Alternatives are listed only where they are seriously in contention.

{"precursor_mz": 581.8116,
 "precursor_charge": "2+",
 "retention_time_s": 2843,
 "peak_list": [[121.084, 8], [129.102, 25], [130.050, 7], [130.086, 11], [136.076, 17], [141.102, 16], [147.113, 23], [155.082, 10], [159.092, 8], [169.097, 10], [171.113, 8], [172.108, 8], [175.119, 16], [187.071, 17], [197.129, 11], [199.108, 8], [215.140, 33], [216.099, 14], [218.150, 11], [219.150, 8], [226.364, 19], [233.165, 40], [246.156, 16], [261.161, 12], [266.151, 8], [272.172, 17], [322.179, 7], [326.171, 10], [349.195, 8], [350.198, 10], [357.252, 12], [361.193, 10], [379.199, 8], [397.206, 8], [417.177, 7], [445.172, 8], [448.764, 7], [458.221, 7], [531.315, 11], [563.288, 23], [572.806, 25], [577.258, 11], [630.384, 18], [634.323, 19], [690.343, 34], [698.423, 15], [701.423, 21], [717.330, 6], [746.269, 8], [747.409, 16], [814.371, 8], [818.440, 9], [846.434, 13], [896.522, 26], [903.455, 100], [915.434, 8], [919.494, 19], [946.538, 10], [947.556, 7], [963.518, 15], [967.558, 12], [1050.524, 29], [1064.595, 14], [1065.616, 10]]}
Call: QADFAVEALAK
ID confidence: good, 95%
Mods: none
Matched intensity: 19%
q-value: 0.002
Precursor neutral mass: 1161.609 Da
Stretches of unproven order: Q1-A2, D3-F4, E7-L9
Peak labels: 129.102 [y1-H2O]; 130.086 [y1-NH3]; 147.113 [y1]; 172.108 [a2]; 218.150 [y2]; 445.172 [b4-NH3]; 531.315 [y5]; 572.806 [parent-H2O(2+)]; 630.384 [y6]; 701.423 [y7]; 814.371 [b8-H2O]; 963.518 [y9]
Likely interfering peptide: EITALAPSTMK, 2+, precursor 581.31. Ions: 379.199 [y3]; 563.288 [y5]; 634.323 [y6]; 747.409 [y7]; 919.494 [y9]

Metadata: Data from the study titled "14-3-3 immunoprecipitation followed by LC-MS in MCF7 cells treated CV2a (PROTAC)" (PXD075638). The sample under study is from Homo sapiens. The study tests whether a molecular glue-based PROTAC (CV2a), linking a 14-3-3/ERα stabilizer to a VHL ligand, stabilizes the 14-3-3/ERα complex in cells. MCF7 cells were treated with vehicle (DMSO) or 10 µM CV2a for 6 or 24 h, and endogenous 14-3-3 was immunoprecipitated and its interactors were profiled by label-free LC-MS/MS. The sample: strain: MCF7; material: cells; extract: pan-14-3-3 immunoprecipitation. The proteins had been digested by trypsin. Acquisition: HCD on Orbitrap Exploris 480.